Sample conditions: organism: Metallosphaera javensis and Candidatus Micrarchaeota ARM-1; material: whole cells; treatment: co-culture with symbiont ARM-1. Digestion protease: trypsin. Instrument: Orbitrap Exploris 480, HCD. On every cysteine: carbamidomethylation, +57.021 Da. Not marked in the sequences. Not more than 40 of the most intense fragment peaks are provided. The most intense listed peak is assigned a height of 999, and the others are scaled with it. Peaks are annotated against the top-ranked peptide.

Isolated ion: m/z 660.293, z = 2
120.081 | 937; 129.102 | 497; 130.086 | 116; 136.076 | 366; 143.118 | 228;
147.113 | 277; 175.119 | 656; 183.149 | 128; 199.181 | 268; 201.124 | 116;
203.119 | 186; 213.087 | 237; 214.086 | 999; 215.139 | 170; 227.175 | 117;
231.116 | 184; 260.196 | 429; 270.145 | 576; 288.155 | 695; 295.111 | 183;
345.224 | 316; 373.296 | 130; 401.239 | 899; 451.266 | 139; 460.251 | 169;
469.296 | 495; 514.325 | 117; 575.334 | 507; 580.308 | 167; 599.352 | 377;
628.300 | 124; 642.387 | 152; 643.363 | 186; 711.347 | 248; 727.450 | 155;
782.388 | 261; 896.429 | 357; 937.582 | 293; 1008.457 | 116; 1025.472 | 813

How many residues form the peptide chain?
A total of 10 residues.

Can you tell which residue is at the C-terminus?
Arginine, written R.

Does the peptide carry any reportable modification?
Yes. Mods: oxidation on M2.

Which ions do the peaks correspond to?
175.119 (y1), 451.266 (y3), 580.308 (y4), 711.347 (y5), 782.388 (y6), 896.429 (y7), 1025.472 (y8), 295.111 (b2), 120.081 (immonium F), 136.076 (immonium Y)

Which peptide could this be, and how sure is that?
FM(+15.99)ENAMEIYR
Match confidence: near certain